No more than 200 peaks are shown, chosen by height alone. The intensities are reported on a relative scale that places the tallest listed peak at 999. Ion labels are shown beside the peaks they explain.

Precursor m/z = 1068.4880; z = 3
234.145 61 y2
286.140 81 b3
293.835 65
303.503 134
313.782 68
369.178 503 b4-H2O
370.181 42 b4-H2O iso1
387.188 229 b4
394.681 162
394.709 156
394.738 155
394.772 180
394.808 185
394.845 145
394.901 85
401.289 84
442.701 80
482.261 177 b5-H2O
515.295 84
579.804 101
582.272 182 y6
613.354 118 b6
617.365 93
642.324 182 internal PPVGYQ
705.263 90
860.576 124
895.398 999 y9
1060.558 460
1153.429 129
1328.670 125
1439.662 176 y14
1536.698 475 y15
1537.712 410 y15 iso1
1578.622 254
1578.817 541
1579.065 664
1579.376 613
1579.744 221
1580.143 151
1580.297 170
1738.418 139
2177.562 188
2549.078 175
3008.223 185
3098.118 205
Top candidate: DAVTIIEC[+57.0215]DMSVDFAPPVGYQPTDSSSSSK [high, 90%]
Calculated monoisotopic mass: 3202.4322 Da
Mass error: +3.1 ppm
Cleavages seen: 8 of 29
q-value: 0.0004
Protein match: Putative ubiquitin fusion degradaton protein (A0A3Q0KUV5)
Organism: Schistosoma mansoni
Precursor neutral mass: 3202.442 Da
Order taken from the database: D1-V3, E7-A15, P17-Q21, P22-D24, S29-K30

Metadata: This sample is of Schistosoma mansoni origin. Sample conditions: material: esophageal fragment; time: adult, 45 days after mouse infection. Enzymatic digestion was performed using trypsin.